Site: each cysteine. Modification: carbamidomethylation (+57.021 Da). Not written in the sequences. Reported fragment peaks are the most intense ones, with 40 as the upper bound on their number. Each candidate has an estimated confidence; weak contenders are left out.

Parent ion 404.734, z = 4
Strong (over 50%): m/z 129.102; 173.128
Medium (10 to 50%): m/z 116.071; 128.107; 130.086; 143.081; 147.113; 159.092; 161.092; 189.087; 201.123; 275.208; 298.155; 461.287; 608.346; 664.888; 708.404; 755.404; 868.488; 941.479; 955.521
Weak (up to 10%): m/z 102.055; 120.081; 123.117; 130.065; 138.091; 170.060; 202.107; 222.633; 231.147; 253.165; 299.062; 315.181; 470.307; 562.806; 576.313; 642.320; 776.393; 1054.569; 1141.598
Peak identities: {"y1 +K": 147.113, "y2 +K": 275.208, "y3 +W": 461.287, "y3++": 231.147, "y4 +D": 576.313, "y6 +AE": 776.393, "y10++": 608.346, "y11++ +I": 664.888, "y12++ +S": 708.404, "b2 +VT": 201.123, "y1-H2O": 129.102, "y1-NH3": 130.086, "y3-NH3++": 222.633, "a2": 173.128, "internal-AA": 143.081, "internal-TS-CO": 161.092, "internal-TS": 189.087, "internal-WK": 315.181, "internal-SILR": 470.307, "immonium E": 102.055, "immonium W": 159.092}
Candidates:
#1 VTSILRVAAEDWKK	0.99
Monoisotopic mass: 1614.9093 Da
Explained intensity: 65%
Cleavages seen: 8 of 13
Neutral mass: 1614.907 Da
Order taken from the database: V1-T2, L5-A8, A9-E10

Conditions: Source organism: Homo sapiens. Which fragmentation method? HCD.